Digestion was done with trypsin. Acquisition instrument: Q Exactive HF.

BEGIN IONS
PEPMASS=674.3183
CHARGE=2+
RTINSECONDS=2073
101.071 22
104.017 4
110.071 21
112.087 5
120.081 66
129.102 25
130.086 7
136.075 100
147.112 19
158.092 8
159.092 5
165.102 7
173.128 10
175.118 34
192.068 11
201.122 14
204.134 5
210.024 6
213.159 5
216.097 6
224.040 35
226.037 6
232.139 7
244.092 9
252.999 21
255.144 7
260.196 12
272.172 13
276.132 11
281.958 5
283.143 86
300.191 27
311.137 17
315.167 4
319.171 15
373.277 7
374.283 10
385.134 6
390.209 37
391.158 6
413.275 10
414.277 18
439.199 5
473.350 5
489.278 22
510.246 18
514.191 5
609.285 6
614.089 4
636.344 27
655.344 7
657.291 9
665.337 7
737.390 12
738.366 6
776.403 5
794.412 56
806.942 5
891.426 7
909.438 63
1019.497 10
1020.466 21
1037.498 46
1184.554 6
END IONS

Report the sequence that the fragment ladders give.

The precursor has m/z 674.3183 and charge 2+, which gives a neutral mass of 1346.622 Da.

Start at 19.018 (water plus a proton) and follow the y series from the C-terminus:
y1 175.118: +156.100 = R
y2 232.139: +57.021 = G
y3 319.171: +87.032 = S
y4 390.209: +71.038 = A
y5 489.278: +99.069 = V
y6 636.344: +147.066 = F
y7 737.390: +101.046 = T
y8 794.412: +57.022 = G
y9 909.438: +115.026 = D
y10 1037.498: +128.060 = Q
y11 1184.554: +147.056 = F
From: last y ion; to: whole peptide (MH+); difference: 163.08 = Y

b series, reading in from the N-terminus, initial value a proton (1.007):
b2 311.137: +310.130 = a mass that would fit F + Y
b3 439.199: +128.062 = Q

The peptide that matches is YFQDGTFVASGR, with a calculated mass of 1346.626 Da.

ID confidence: high, 99%
Interpreted peaks: immonium Y at 136.075; a2 at 283.143; immonium F at 120.081; y9 at 909.438; y8 at 794.412; y10 at 1037.498; y4 at 390.209; y1 at 175.118; y6 at 636.344; y5 at 489.278; immonium Q at 101.071; y10-NH3 at 1020.466; y10-H2O(2+) at 510.246; b2 at 311.137; y3 at 319.171; y7 at 737.390; int FQ at 276.132; y10-H2O at 1019.497; int QD at 244.092; y1-NH3 at 158.092; y9-H2O at 891.426; y2 at 232.139; int ASG at 216.097; int FQD at 391.158; y11 at 1184.554; immonium R-NH3 at 112.087; y8-H2O at 776.403; b3 at 439.199; int VASG at 315.167